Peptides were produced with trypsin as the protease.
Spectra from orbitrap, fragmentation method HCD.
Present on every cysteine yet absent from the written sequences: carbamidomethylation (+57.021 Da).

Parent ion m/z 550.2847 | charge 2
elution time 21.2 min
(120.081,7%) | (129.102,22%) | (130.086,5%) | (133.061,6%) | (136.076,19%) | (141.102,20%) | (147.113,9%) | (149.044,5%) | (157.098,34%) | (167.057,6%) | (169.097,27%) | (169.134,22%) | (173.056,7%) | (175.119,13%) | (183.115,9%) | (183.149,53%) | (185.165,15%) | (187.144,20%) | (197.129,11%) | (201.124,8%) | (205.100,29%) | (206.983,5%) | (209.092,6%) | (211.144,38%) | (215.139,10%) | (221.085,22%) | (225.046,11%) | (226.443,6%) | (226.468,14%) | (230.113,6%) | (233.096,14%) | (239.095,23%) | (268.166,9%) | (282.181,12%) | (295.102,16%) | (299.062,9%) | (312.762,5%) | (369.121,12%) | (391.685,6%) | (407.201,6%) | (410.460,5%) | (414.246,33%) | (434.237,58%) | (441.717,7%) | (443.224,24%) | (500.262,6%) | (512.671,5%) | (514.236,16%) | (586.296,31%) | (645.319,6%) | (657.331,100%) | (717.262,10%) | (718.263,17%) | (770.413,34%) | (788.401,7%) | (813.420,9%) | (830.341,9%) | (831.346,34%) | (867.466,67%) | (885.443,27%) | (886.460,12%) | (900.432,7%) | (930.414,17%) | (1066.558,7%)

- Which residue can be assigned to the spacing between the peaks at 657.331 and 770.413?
  That is a gap of 113.082, so it matches leucine or isoleucine (L/I) (residue mass 113.084).

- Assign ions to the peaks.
  y1 +R 175.119 | y4 +APA 414.246 | y6 +GD 586.296 | y7 +A 657.331 | y8 +L 770.413 | y9 +P 867.466 | y9 2+ 434.237 | b2 +TM 233.096 | a2 205.100 | PLA internal 282.181

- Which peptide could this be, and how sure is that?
  * TMPLAGDAPAR (confident, 99%)